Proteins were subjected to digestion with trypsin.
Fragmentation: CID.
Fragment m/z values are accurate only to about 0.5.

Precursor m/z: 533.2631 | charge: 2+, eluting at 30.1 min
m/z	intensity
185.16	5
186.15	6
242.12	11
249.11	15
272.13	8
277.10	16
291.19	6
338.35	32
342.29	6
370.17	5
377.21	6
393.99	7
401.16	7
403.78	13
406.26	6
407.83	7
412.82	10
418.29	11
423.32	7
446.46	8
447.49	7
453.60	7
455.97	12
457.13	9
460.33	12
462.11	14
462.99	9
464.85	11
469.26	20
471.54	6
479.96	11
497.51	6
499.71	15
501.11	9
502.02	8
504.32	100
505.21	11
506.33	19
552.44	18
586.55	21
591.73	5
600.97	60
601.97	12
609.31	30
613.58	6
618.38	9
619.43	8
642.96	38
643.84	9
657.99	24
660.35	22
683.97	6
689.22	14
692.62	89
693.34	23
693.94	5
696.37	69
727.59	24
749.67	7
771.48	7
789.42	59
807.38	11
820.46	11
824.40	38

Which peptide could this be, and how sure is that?
AGIQSGEFEK [confident]

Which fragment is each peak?
696.37: y6
824.40: y7
609.31: y5
469.26: y8++
807.38: y7-NH3
242.12: b3
412.82: y7++
423.32: y3
406.26: y3-NH3
342.29: a4
370.17: b4

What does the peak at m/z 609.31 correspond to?
You are looking at y5 at m/z 609.31, which corresponds to the last 5 residues (GEFEK), charge 1+.

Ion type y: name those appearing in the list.
y3, y5, y6, y7 and y8.

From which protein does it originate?
Adenomatous polyposis coli protein (Apc, Q61315, Mus musculus), residues 1675 to 1684.

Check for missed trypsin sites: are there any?
It has none.